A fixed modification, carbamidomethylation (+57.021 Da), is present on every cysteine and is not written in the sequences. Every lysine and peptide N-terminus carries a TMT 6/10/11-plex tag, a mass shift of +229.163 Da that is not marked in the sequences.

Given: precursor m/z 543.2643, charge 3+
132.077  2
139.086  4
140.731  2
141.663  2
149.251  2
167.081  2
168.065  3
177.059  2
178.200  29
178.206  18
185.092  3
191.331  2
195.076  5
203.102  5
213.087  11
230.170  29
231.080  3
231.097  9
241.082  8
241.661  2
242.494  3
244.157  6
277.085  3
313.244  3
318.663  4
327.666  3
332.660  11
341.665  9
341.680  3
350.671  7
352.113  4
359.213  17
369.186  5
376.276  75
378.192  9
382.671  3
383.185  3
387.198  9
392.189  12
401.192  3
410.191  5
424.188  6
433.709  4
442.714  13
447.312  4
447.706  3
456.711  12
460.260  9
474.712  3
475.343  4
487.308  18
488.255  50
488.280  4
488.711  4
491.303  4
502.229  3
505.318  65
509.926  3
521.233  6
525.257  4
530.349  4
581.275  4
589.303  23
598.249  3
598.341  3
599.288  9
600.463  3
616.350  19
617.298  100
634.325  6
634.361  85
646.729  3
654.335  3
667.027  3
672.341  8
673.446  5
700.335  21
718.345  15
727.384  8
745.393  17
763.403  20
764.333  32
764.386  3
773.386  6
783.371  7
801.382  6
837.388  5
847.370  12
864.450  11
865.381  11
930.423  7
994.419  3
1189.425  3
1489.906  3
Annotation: y1 +K (376.276) | y2 +E (505.318) | y3 +E (634.361) | y4 +E (763.403) | y5 +T (864.450) | b1 +E (359.213) | b2 +E (488.255) | b3 +E (617.298) | b4 +M(ox) (764.333) | b5 +T (865.381) | b6 +E (994.419) | y2-H2O (487.308) | y2-H2O++ (244.157) | y3-H2O (616.350) | y4-H2O (745.393) | b3-H2O (599.288) | b4-CH4SO (700.335) | b5-CH4SO (801.382) | b5-H2O (847.370) | b6-CH4SO (930.423) | a2 (460.260) | a3 (589.303) | a5 (837.388) | int. TE-CO (203.102) | int. TE-H2O (213.087) | int. TE (231.097) | int. EM(ox) (277.085) | tag ion (230.170)
Likeliest peptide: EEEM(ox)TEEEK
Confidence: 99%
PTMs: oxidation on M4
Elemental formula: C61[13C]8H112N12[15N]2O28S
Theoretical neutral mass: 1626.7700 Da
Explained intensity: 66%
Cleavages seen: 8 of 8
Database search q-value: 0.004
Protein: Transcription elongation regulator 1 (Tcerg1, Q8CGF7)

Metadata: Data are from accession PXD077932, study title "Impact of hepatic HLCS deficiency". The specimen is from Mus musculus. Peptides were generated by digestion with trypsin. The measurements used Orbitrap Fusion Lumos as the mass spectrometer and HCD for fragmentation.